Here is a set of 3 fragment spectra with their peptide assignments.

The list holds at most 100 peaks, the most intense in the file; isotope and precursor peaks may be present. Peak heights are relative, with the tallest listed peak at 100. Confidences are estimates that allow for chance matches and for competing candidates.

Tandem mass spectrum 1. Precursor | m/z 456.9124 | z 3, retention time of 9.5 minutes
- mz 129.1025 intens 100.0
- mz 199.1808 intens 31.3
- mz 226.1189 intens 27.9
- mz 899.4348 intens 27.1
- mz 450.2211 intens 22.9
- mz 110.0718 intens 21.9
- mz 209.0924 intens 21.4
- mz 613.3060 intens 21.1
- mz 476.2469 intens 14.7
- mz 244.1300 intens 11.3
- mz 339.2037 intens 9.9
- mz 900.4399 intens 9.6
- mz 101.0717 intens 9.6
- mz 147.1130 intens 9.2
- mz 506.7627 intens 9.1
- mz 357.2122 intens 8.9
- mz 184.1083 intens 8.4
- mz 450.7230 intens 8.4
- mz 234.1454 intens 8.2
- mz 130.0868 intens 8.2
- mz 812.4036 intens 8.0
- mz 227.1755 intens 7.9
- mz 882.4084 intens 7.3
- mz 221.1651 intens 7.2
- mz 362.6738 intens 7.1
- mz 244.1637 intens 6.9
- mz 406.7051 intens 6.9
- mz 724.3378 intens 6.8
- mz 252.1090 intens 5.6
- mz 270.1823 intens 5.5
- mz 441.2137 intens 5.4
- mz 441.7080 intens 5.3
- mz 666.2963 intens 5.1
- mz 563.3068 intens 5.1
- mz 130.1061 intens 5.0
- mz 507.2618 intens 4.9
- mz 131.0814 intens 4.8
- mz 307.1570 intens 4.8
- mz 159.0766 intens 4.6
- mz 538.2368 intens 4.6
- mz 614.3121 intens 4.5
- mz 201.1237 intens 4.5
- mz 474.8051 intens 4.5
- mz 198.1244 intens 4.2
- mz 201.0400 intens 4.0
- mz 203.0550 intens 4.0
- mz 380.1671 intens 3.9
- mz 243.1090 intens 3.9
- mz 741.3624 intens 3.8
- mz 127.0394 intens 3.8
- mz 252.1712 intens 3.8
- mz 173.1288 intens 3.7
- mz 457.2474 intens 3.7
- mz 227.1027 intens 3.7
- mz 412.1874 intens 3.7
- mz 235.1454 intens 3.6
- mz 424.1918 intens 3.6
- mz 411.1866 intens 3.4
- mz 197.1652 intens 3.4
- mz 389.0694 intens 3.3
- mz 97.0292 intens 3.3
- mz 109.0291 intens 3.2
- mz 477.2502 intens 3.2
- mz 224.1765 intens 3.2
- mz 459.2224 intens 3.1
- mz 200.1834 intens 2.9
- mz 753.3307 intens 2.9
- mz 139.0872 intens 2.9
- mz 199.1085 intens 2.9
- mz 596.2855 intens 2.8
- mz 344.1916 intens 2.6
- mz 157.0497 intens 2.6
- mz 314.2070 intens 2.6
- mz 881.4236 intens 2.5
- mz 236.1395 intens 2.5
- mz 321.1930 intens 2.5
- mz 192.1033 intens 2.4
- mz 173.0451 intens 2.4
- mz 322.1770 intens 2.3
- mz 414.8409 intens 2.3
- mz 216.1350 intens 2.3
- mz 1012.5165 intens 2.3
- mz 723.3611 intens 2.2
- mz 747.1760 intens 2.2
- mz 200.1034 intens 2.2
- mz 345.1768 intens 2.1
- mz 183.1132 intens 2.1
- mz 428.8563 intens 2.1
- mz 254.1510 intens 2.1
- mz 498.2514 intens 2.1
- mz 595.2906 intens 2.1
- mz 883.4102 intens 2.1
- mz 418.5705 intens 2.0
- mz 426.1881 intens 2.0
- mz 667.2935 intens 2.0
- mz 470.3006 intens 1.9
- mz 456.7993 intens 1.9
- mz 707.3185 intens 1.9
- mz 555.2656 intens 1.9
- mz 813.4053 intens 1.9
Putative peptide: DKLISAQHNQSK
Match confidence: 99%
Other possibilities: none
Chemical formula: C57H97N19O20
Calculated mass: 1367.7157 Da
Mass error: -0.3 ppm
Annotated peaks: 101.0717 is immonium Q, 110.0718 is immonium H, 129.1025 is y1-H2O, 130.0868 is y1-NH3, 130.1061 is y1-H2O isotope, 131.0814 is internal SA-CO, 147.1130 is y1, 159.0766 is internal SA, 173.1288 is internal IS-CO, 183.1132 is internal IS-H2O, 199.1808 is internal LI-CO, 200.1034 is internal AQ, 200.1834 is internal LI-CO isotope, 201.1237 is internal IS, 216.1350 is a2, 226.1189 is b2-H2O, 227.1027 is b2-NH3, 227.1755 is internal LI, 234.1454 is y2, 243.1090 is internal NQ, 244.1300 is b2, 252.1090 is internal HN, 307.1570 is y5 2+, 314.2070 is internal LIS, 339.2037 is b3-H2O, 344.1916 is y3-H2O, 345.1768 is y3-NH3, 357.2122 is b3, 362.6738 is y6-NH3 2+, 380.1671 is internal QHN, 406.7051 is y7 2+, 418.5705 is y11 3+, 424.1918 is internal SAQH, 441.2137 is y8-H2O 2+, 441.7080 is y8-NH3 2+, 450.2211 is y8 2+, 450.7230 is y8 2+ isotope, 459.2224 is y4-NH3, 470.3006 is b4, 476.2469 is y4, 477.2502 is y4 isotope, 498.2514 is y9-NH3 2+, 506.7627 is y9 2+, 507.2618 is y9 2+ isotope, 563.3068 is y10 2+, 595.2906 is y5-H2O, 596.2855 is y5-NH3, 613.3060 is y5, 614.3121 is y5 isotope, 723.3611 is y6-H2O, 724.3378 is y6-NH3, 741.3624 is y6, 812.4036 is y7, 813.4053 is y7 isotope, 881.4236 is y8-H2O, 882.4084 is y8-NH3, 883.4102 is y8-NH3 isotope, 899.4348 is y8, 900.4399 is y8 isotope, 1012.5165 is y9

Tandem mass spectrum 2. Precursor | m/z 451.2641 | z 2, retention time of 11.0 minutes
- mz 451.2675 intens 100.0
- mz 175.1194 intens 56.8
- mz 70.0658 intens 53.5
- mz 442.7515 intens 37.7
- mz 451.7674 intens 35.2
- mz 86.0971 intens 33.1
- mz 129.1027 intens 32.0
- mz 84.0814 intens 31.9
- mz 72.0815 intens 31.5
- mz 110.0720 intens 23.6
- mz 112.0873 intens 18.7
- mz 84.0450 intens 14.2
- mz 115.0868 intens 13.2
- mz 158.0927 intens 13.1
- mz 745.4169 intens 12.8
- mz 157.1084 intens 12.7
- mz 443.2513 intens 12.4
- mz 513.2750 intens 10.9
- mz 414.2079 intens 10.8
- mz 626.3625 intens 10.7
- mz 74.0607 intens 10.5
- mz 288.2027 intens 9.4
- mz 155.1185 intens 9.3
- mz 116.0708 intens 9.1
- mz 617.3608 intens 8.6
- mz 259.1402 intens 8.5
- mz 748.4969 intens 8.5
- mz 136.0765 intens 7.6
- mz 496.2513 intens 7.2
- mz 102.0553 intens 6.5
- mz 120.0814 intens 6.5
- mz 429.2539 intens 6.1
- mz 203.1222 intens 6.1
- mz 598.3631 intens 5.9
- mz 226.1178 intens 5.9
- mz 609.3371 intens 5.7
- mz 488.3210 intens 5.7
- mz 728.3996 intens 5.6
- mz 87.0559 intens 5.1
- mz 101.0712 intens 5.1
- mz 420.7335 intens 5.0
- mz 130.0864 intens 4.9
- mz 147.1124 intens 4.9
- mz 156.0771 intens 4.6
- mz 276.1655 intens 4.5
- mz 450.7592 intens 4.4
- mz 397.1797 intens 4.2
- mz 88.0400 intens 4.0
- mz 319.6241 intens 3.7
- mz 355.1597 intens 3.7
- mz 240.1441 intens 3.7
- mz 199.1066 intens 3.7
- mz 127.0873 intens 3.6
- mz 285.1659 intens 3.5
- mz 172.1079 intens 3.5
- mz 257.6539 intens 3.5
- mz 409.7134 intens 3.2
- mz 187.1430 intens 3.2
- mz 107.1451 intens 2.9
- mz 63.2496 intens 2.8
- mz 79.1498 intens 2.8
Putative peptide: RQEVLTR
Match confidence: 99%
Other possibilities: none
Chemical formula: C37H68N14O12
Calculated mass: 900.5141 Da
Mass error: -0.5 ppm
Annotated peaks: 72.0815 is immonium V, 74.0607 is immonium T, 84.0450 is immonium E-H2O, 86.0971 is immonium L/I, 101.0712 is immonium Q, 102.0553 is immonium E, 112.0873 is immonium R-NH3, 157.1084 is y1-H2O, 158.0927 is y1-NH3, 175.1194 is y1, 259.1402 is y2-NH3, 276.1655 is y2, 285.1659 is b2, 397.1797 is b3-NH3, 414.2079 is b3, 442.7515 is precursor-NH3 2+, 443.2513 is internal EVLT, 488.3210 is y4, 496.2513 is b4-NH3, 513.2750 is b4, 598.3631 is a5, 609.3371 is b5-NH3, 617.3608 is y5, 626.3625 is b5, 728.3996 is y6-NH3, 745.4169 is y6

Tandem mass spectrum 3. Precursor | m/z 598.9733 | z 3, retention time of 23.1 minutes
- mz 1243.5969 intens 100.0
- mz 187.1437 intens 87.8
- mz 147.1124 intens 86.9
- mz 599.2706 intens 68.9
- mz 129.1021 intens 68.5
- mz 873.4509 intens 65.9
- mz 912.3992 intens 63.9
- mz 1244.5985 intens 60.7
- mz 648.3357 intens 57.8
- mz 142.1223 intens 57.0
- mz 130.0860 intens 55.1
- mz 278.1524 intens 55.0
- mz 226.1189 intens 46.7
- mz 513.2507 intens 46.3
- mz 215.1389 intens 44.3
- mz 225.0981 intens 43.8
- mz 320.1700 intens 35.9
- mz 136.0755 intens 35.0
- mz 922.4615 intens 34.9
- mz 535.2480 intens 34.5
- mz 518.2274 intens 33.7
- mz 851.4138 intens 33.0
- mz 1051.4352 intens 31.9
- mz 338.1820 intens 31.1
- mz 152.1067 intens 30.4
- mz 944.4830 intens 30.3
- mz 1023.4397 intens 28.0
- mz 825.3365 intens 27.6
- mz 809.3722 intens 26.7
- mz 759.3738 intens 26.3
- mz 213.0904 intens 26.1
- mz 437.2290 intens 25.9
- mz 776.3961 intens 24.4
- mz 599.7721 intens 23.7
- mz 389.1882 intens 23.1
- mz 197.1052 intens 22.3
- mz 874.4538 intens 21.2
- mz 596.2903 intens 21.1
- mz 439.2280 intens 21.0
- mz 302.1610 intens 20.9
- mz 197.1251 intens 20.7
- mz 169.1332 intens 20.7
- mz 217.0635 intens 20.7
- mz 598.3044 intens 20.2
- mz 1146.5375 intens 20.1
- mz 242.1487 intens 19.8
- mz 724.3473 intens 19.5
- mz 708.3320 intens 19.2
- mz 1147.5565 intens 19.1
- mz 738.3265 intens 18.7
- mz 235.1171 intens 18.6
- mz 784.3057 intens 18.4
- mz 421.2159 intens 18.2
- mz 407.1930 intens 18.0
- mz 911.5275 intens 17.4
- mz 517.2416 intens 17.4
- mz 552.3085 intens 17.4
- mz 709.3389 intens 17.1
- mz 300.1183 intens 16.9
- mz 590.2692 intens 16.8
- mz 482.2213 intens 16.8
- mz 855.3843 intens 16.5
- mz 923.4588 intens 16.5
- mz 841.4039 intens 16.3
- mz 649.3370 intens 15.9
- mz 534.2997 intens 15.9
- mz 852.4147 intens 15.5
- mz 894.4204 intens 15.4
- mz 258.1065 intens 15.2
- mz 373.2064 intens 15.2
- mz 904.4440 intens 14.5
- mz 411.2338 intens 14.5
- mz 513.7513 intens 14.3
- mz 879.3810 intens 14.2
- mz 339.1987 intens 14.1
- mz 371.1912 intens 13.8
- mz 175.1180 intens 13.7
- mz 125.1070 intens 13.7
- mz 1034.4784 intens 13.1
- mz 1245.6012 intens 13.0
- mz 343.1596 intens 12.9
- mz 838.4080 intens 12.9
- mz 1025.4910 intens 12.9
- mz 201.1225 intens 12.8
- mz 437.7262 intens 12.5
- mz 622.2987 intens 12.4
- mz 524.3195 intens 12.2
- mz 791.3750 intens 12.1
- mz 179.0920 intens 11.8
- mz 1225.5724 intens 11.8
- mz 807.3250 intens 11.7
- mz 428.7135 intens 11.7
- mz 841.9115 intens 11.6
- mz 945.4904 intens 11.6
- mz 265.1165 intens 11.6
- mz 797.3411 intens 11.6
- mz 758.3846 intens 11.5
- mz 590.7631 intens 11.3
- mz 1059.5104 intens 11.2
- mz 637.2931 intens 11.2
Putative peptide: LTLSHPSDAPQIQEMK
Match confidence: 99%
Other possibilities: none
Chemical formula: C77H127N21O26S
Calculated mass: 1793.8982 Da
Mass error: -0.1 ppm
Annotated peaks: 129.1021 is y1-H2O, 130.0860 is y1-NH3, 147.1124 is y1, 187.1437 is a2, 197.1251 is b2-H2O, 201.1225 is internal LS, 215.1389 is b2, 225.0981 is internal SH, 226.1189 is internal PQ, 235.1171 is internal HP, 242.1487 is internal QI, 258.1065 is internal QE, 278.1524 is y2, 300.1183 is internal PSD, 320.1700 is internal LSH-H2O, 338.1820 is internal LSH, 339.1987 is internal PQI, 371.1912 is internal IQE, 389.1882 is y3-H2O, 407.1930 is y3, 428.7135 is y7-NH3 2+, 437.2290 is y7 2+, 437.7262 is y7 2+ isotope, 439.2280 is internal TLSH, 517.2416 is y4-H2O, 518.2274 is y4-NH3, 524.3195 is a5, 534.2997 is b5-H2O, 535.2480 is y4, 552.3085 is b5, 622.2987 is y11 2+, 648.3357 is y5, 649.3370 is y5 isotope, 758.3846 is y6-H2O, 759.3738 is b14 2+, 776.3961 is y6, 841.4039 is y15 2+, 841.9115 is y15 2+ isotope, 851.4138 is b8, 852.4147 is b8 isotope, 873.4509 is y7, 874.4538 is y7 isotope, 904.4440 is b9-H2O, 922.4615 is b9, 923.4588 is b9 isotope, 944.4830 is y8, 945.4904 is y8 isotope, 1059.5104 is y9, 1146.5375 is y10, 1147.5565 is b11, 1225.5724 is y11-H2O, 1243.5969 is y11, 1244.5985 is y11 isotope, 1245.6012 is y11 2nd isotope

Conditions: Cleaved with trypsin. Mass spectrometer: Q Exactive HF. Fragmentation method: HCD.